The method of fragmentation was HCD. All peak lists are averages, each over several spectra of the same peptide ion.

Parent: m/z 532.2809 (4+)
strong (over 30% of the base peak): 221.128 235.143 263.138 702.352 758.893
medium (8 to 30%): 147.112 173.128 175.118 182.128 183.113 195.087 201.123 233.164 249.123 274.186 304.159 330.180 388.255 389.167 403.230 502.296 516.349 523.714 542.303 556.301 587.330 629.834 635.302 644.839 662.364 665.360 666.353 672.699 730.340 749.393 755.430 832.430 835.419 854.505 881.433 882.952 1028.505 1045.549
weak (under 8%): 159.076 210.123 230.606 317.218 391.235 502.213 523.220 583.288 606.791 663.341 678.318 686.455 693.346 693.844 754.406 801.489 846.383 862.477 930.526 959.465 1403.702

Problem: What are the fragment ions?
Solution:
- y1, 147.112
- VT-CO internal, 173.128
- VT-H2O internal, 183.113
- VT internal, 201.123
- TF-CO internal, 221.128
- a2, 235.143
- TF internal, 249.123
- b2, 263.138
- y3, 317.218
- y4, 388.255
- y5, 516.349
- y11^2+, 587.330
- y12^2+, 644.839
- y7, 686.455
- y13-H2O^2+, 693.346
- y13-NH3^2+, 693.844
- y13^2+, 702.352
- y14^2+, 758.893
- y8, 801.489
- y15^2+, 832.430
- y16^2+, 882.952
- y9, 930.526
- y10, 1045.549
- y13, 1403.702

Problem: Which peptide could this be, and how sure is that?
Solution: {"VYVTFLN[Deamidated]DKDEDAVKAGIK": "99%"}

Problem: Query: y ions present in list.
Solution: y1, y3, y4, y5, y7, y8, y9, y10, y11, y12, y13, y14, y15 and y16.